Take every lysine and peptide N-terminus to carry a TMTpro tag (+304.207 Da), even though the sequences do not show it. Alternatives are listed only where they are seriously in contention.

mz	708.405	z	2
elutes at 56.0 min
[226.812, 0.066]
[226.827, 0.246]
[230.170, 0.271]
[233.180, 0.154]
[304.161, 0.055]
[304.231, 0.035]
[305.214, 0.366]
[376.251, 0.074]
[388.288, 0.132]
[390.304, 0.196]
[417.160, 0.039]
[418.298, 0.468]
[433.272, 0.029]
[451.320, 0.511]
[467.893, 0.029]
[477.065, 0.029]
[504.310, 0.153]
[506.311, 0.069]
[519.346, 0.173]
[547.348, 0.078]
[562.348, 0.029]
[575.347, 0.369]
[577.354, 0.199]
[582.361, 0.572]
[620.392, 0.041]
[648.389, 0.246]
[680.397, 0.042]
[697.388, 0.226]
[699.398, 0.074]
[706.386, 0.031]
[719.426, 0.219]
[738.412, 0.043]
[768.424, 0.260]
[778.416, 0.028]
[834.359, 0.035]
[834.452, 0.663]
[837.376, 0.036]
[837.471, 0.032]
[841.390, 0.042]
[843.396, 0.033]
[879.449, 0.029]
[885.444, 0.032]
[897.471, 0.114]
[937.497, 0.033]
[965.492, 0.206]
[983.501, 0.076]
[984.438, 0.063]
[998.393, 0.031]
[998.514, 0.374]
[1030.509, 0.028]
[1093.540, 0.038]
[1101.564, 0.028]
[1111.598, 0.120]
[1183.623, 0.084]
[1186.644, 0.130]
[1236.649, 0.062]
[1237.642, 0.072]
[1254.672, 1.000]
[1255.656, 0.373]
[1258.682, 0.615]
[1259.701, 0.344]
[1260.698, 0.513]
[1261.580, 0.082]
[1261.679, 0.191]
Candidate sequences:
  LTEADMK: 99%
Mods: only the fixed ones
Elemental formula: C49[13C]14H108N10[15N]4O19S
Matched intensity: 44%
Backbone bonds with an ion: 6 of 6
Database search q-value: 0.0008
From protein: Putative phosphoenolpyruvate carboxylase (Bd1052, Q6MP17)
Protein positions: 48-54
Observed mass: 1414.795 Da
What each peak is:
305.214  cleaved tag
390.304  a1
417.160  TEAD internal
418.298  b1
451.320  y1
519.346  b2
582.361  y2
620.392  a3
648.389  b3
697.388  y3
699.398  precursor-H2O 2+
719.426  b4
768.424  y4
834.452  b5
879.449  y5-H2O
897.471  y5
937.497  a6
965.492  b6
998.514  y6

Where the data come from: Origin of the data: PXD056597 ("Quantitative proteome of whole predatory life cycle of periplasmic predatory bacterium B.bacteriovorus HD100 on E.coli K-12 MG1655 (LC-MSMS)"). The sample analysed here came from Bdellovibrio bacteriovorus HD100. The sample: strain: HD100 and K-12 MG1655; material: cell pellet; genotype: wild type; medium: Ca/HEPES buffer. enzyme=trypsin. Spectrometer: Orbitrap Fusion Lumos.